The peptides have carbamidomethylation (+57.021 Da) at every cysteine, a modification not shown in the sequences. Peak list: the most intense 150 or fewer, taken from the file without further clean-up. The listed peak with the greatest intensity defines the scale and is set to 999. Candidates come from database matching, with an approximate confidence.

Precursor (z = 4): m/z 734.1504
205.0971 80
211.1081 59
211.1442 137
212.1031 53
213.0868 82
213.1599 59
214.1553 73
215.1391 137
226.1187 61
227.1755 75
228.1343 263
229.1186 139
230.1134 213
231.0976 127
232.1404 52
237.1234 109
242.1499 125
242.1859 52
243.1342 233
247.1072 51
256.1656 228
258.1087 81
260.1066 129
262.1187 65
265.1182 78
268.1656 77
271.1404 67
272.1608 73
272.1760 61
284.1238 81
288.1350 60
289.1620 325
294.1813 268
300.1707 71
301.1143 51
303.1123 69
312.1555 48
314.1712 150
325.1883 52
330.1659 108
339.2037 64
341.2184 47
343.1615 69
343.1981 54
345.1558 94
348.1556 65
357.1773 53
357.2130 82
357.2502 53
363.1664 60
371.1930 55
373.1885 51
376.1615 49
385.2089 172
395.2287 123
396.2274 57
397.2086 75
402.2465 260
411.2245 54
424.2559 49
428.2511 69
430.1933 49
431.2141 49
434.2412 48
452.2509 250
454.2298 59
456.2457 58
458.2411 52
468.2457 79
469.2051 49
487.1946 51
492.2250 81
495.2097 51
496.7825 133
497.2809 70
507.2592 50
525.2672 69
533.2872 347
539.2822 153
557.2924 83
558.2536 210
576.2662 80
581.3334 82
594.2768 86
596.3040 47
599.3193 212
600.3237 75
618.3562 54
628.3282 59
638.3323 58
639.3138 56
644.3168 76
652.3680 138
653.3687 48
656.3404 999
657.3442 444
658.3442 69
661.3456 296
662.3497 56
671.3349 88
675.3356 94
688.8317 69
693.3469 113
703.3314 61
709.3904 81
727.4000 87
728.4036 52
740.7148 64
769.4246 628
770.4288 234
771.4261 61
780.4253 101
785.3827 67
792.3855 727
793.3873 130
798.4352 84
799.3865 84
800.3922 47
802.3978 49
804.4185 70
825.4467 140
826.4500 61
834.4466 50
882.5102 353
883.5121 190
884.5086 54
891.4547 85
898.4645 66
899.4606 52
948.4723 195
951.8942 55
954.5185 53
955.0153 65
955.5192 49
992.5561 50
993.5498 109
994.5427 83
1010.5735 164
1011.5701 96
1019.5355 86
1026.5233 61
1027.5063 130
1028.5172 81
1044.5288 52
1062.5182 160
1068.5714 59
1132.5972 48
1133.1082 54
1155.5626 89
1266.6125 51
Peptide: AALEATLGAVEGALKEGDQVQLIGFGTFK [firm, 99%]
Modifications: none
Formula: C132H213N33O42
Theoretical neutral mass: 2932.5546 Da
Backbone bonds with an ion: 16 of 28
Peak identities: 228.1343 int. GAV, 242.1499 int. LGA, 256.1656 b3, 258.1087 int. EGA, 262.1187 int. GFG, 272.1608 int. TLG, 294.1813 y2, 301.1143 int. GDQ, 314.1712 int. ALE, 341.2184 int. VQL, 343.1615 int. DQV, 343.1981 int. ATLG, 357.1773 int. GAVE, 357.2130 a4, 363.1664 int. GFGT, 371.1930 int. EGAL, 385.2089 b4, 395.2287 y3, 428.2511 a5, 430.1933 int. KEGD, 434.2412 y4-H2O, 452.2509 y4, 456.2457 b5, 496.7825 y9-H2O 2+, 497.2809 y9-H2O 2+ isotope, 539.2822 b6-H2O, 557.2924 b6, 599.3193 y5, 600.3237 y5 isotope, 638.3323 y6-H2O, 639.3138 y6-NH3, 652.3680 b7-H2O, 653.3687 b7-H2O isotope, 656.3404 y6, 657.3442 y6 isotope, 658.3442 y6 2nd isotope, 709.3904 b8-H2O, 727.4000 b8, 728.4036 b8 isotope, 769.4246 y7, 770.4288 y7 isotope, 771.4261 y7 2nd isotope, 780.4253 b9-H2O, 798.4352 b9, 882.5102 y8, 883.5121 y8 isotope, 884.5086 y8 2nd isotope, 954.5185 y18 2+, 955.0153 y18 2+ isotope, 955.5192 y18 2+ 2nd isotope, 992.5561 y9-H2O, 993.5498 y9-NH3, 1010.5735 y9, 1011.5701 y9 isotope, 1068.5714 y20 2+, 1132.5972 y22 2+, 1133.1082 y22 2+ isotope

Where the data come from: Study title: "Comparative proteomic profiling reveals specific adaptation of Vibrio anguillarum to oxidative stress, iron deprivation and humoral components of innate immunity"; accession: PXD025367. Species of origin: Vibrio anguillarum. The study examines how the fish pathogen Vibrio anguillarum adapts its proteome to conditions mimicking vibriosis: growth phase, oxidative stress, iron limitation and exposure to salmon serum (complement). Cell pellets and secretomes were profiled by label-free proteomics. The proteins were cleaved with trypsin. Spectra from Q Exactive, fragmentation method HCD.